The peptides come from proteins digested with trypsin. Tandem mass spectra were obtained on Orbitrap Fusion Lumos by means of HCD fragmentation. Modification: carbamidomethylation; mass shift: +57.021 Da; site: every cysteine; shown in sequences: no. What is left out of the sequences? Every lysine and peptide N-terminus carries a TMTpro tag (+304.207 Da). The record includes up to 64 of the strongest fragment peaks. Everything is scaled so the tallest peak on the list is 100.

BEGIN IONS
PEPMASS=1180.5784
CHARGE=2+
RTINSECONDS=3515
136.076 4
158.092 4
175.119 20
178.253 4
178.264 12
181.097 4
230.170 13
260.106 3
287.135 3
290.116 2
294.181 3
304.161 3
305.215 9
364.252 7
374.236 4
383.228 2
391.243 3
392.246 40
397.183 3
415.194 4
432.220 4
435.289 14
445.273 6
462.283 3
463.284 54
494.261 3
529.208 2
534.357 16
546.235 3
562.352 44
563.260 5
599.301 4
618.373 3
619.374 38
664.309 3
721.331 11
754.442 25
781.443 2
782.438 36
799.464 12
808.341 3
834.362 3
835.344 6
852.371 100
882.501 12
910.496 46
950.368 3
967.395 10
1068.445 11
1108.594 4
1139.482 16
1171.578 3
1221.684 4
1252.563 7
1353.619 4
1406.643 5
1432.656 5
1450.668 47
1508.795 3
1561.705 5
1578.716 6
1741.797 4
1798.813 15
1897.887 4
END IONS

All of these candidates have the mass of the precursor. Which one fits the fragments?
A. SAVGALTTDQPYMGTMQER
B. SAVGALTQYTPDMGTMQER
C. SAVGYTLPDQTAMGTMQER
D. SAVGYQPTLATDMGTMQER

Candidate D, SAVGYQPTLATDMGTMQER.

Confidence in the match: near certain
Annotated peaks: 175.119 y1; 304.161 y2; 432.220 y3; 563.260 y4; 664.309 y5; 721.331 y6; 852.371 y7; 967.395 y8; 1068.445 y9; 1139.482 y10; 1252.563 y11; 1353.619 y12; 1450.668 y13; 1578.716 y14; 1741.797 y15; 1798.813 y16; 1897.887 y17; 392.246 b1; 463.284 b2; 562.352 b3; 619.374 b4; 782.438 b5; 910.496 b6; 1108.594 b8; 1221.684 b9; 1508.795 b12; 158.092 y1-NH3; 287.135 y2-NH3; 415.194 y3-NH3; 546.235 y4-NH3; 834.362 y7-H2O; 835.344 y7-NH3; 950.368 y8-NH3; 1432.656 y13-H2O; 1561.705 y14-NH3; 445.273 b2-H2O; 364.252 a1; 435.289 a2; 534.357 a3; 754.442 a5; 882.501 a6; 1171.578 p-H2O(2+); 260.106 int. MQ; 290.116 int. MGT; 383.228 int. PTLA; 599.301 int. PTLATD; 136.076 imm Y; 305.215 tag ion